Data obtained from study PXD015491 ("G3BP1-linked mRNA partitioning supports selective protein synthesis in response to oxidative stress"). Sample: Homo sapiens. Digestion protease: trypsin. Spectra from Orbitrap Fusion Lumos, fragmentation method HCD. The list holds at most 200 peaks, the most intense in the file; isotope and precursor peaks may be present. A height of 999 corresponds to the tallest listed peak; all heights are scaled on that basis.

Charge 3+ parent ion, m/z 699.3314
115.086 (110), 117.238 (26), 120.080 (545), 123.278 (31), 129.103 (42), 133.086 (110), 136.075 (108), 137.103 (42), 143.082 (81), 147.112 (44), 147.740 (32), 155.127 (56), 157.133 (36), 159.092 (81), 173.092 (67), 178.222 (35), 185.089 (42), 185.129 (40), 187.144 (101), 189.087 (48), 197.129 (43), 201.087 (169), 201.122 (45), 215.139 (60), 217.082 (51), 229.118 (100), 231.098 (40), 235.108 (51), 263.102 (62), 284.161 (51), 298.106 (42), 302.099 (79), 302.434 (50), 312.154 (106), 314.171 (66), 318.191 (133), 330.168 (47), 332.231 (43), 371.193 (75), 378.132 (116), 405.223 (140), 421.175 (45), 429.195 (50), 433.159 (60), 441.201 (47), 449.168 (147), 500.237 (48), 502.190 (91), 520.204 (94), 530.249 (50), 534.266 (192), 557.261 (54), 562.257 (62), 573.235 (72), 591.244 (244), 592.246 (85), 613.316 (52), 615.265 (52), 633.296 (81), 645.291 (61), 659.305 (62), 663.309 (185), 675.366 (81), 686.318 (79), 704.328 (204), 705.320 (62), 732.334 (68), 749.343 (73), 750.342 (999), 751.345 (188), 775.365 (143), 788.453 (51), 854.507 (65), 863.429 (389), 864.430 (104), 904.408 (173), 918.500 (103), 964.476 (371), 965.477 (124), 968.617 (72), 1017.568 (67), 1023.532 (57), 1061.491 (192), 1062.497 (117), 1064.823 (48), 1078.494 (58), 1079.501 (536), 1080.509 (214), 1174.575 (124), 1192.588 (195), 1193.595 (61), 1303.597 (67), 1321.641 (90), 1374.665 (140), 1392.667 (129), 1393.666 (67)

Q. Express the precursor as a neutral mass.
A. Applying (m/z − 1.00728) × 3 yields 2094.972 Da.

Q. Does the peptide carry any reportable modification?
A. Yes. Present: a heavy SILAC label on K19.

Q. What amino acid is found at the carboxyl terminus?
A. Lysine (K).

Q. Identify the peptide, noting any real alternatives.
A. AAFDDAIAELDTLSEESYK[Label:13C(6)15N(2)]
Probability: 99%
Also possible: none

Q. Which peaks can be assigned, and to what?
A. 115.086: a2 | 120.080: F immonium | 136.075: Y immonium | 143.082: b2 | 155.127: y1 | 157.133: AI-CO internal | 173.092: AE-CO internal | 185.129: AI internal | 187.144: TL-CO internal | 189.087: DT-CO internal | 197.129: TL-H2O internal | 201.087: AE internal | 201.122: LS internal | 215.139: TL internal | 217.082: DT internal | 229.118: LD internal | 235.108: FD-CO internal | 263.102: FD internal | 302.099: DDA internal | 312.154: LDT-H2O internal | 314.171: IAE internal | 318.191: y2 | 330.168: LDT internal | 371.193: DAIA internal | 378.132: FDD internal | 405.223: y3 | 433.159: SEES internal | 449.168: AFDD internal | 502.190: b5-H2O | 520.204: b5 | 534.266: y4 | 573.235: b6-H2O | 591.244: b6 | 592.246: b6 isotope | 663.309: y5 | 686.318: b7-H2O | 704.328: b7 | 732.334: y6-H2O | 750.342: y6 | 751.345: y6 isotope | 775.365: b8 | 863.429: y7 | 864.430: y7 isotope | 904.408: b9 | 964.476: y8 | 965.477: y8 isotope | 1061.491: y9-H2O | 1062.497: y9-H2O isotope | 1079.501: y9 | 1080.509: y9 isotope | 1174.575: y10-H2O | 1192.588: y10 | 1193.595: y10 isotope | 1321.641: y11 | 1374.665: y12-H2O | 1392.667: y12 | 1393.666: y12 isotope

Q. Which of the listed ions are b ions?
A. b2, b5, b6, b7, b8 and b9.

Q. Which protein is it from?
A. 14-3-3 protein epsilon (YWHAE, P62258), residues 197 to 215.